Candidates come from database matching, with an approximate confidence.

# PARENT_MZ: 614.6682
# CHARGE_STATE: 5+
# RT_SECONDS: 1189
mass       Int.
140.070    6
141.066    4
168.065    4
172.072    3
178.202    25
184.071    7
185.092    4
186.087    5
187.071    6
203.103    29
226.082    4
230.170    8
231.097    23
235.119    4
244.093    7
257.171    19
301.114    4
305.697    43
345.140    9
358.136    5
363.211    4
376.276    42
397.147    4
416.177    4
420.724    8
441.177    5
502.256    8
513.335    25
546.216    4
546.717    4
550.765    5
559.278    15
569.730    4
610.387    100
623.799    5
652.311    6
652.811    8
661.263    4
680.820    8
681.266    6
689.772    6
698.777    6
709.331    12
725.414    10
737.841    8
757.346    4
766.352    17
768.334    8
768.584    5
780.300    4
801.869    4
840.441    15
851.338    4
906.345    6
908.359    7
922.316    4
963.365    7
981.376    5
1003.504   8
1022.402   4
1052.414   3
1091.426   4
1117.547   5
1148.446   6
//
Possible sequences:
1) TENAGDQHGGGGGGGSGAAGGGGGENYDDPHK[TMT6plex] (0.99)
PTMs: a TMT 6/10/11-plex tag on K32 | Formula: C119[13C]4H182N41[15N]O51 | Calculated mass: 3068.3044 Da | Precursor error: +0.1 ppm | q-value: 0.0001 | Source protein: Heterogeneous nuclear ribonucleoprotein L (Hnrnpl, Q8R081) | Protein's organism: Mus musculus | Stretches of unproven order: T1-E2, G5-G13, G14-G17
Ion assignments: int(GGG) 172.072, int(NA) 186.087, int(GE) 187.071, a2 203.103, int(EN-H2O) 226.082, cleaved tag 230.170, b2 231.097, int(PH) 235.119, int(EN) 244.093, y2 2+ 257.171, int(GDQ) 301.114, y3 2+ 305.697, b3 345.140, int(NAGD) 358.136, y4 2+ 363.211, y1 376.276, b4 416.177, y5 2+ 420.724, y6 2+ 502.256, y2 513.335, y7-NH3 2+ 550.765, y7 2+ 559.278, b13 2+ 569.730, y3 610.387, y8 2+ 623.799, y9 2+ 652.311, y9 2+ 13C 652.811, b16-H2O 2+ 661.263, y10 2+ 680.820, b17-H2O 2+ 689.772, b17 2+ 698.777, y11 2+ 709.331, y4 725.414, y12 2+ 737.841, y13-H2O 2+ 757.346, y13 2+ 766.352, y14 2+ 801.869, y5 840.441, y6 1003.504, y7 1117.547

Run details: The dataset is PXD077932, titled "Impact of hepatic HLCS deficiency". Origin (species): Mus musculus. Sample details: run type: fraction series; material: liver; genotype: Hlcs floxed; time: 24 h fasted; tmt mix: eGFP-injected control and iCre-injected Hlcs liver knockout; fraction: 11. Peptides were produced with trypsin as the protease. Peptides were fragmented with HCD and the spectra were recorded on Orbitrap Fusion Lumos.